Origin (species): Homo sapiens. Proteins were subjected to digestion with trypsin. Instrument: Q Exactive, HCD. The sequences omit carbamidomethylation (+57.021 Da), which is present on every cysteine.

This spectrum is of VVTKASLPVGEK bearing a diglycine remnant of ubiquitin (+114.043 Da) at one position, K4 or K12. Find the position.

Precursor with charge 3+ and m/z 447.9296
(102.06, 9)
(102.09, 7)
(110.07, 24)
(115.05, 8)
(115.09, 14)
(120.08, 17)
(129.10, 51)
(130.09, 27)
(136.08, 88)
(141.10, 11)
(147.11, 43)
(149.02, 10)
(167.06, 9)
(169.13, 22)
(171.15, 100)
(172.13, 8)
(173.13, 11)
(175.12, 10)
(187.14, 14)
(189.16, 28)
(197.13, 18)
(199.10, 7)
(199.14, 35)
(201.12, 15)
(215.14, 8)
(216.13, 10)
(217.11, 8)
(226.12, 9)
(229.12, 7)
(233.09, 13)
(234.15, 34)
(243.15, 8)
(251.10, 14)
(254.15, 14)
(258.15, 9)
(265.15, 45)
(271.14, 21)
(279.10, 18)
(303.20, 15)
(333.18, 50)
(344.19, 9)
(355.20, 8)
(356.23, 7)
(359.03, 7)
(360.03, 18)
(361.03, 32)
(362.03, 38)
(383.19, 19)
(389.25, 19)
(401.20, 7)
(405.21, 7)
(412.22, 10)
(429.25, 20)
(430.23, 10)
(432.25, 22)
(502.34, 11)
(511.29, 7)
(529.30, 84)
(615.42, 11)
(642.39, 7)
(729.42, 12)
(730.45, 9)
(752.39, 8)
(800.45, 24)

Site = K4; peptide = VVTK(+114.04)ASLPVGEK. Modification at K4 explains y5 2+ at 265.15, y3 at 333.18 and y5 at 529.30; modification at K12 does not.

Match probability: 0.99
Fragment matches: y1 = 147.11 | y3 = 333.18 | y4 = 432.25 | y5 = 529.30 | y5 2+ = 265.15 | y6 = 642.39 | y7 = 729.42 | y8 = 800.45 | b2 = 199.14 | y1-H2O = 129.10 | y1-NH3 = 130.09 | y2-H2O = 258.15 | y5-H2O = 511.29 | a2 = 171.15 | int PVG = 254.15 | int PVGE = 383.19 | imm. E = 102.06